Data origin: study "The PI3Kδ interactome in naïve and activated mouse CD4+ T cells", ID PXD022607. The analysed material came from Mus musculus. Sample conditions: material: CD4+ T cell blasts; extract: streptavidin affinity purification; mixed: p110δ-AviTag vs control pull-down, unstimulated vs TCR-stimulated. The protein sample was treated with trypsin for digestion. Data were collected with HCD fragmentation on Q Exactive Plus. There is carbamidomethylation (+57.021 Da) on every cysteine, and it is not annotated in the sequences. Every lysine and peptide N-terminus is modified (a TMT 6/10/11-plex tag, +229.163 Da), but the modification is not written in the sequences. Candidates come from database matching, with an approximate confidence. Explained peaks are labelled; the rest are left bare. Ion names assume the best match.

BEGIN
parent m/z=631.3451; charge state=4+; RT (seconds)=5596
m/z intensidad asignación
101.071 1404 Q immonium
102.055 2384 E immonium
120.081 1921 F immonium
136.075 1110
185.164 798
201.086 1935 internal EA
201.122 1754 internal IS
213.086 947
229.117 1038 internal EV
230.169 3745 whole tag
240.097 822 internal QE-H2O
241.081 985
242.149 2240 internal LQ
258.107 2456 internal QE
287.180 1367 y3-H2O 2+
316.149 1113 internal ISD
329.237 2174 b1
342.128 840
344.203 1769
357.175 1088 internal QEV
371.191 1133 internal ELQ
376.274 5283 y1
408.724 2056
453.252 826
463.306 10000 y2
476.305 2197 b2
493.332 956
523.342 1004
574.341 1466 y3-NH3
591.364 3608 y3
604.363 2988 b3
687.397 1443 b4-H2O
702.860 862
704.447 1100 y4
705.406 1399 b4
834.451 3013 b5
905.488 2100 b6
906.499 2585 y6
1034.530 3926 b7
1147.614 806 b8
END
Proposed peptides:
* VFQTEAELQEVISDLQSK 99%
PTMs: only the fixed ones; Elemental formula: C106[13C]8H186N24[15N]2O37; Calculated mass: 2521.3681 Da; Cleavages seen: 13 of 17; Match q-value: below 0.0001; Order not fixed by the main ion series: Q9-I12, S13-D14